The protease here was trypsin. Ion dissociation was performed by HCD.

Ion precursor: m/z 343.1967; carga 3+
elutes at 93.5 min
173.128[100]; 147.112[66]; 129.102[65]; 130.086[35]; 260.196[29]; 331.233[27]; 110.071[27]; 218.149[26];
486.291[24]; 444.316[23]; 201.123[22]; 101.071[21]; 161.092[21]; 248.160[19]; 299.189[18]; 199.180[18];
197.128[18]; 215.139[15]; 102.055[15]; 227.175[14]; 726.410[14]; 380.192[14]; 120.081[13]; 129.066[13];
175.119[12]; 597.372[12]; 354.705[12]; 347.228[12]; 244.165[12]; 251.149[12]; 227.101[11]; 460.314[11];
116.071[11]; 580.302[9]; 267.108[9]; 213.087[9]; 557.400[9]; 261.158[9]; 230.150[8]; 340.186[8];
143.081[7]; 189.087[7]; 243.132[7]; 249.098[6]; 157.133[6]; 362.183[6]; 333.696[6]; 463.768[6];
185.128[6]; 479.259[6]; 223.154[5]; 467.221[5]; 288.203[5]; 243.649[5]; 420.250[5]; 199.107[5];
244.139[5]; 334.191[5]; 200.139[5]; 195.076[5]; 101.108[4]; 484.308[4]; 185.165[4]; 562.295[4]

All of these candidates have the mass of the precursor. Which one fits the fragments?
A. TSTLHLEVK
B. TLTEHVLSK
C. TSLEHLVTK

C; TSLEHLVTK. b and y ions that find a matching peak: 4 for A, 4 for B and 10 for C.

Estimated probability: 0.99
Fragment annotation:
y1: 147.112
y2: 248.160
y3: 347.228
y4: 460.314
y5: 597.372
y5++: 299.189
y6: 726.410
y7++: 420.250
y8++: 463.768
b2: 189.087
y1-H2O: 129.102
y1-NH3: 130.086
y2-H2O: 230.150
y2-NH3++: 116.071
y6-H2O++: 354.705
a2: 161.092
int. LEH-H2O: 362.183
int. LEH: 380.192
int. SLEH: 467.221
int. EHLV: 479.259
Imm-K: 101.108
Imm-E: 102.055
Imm-H: 110.071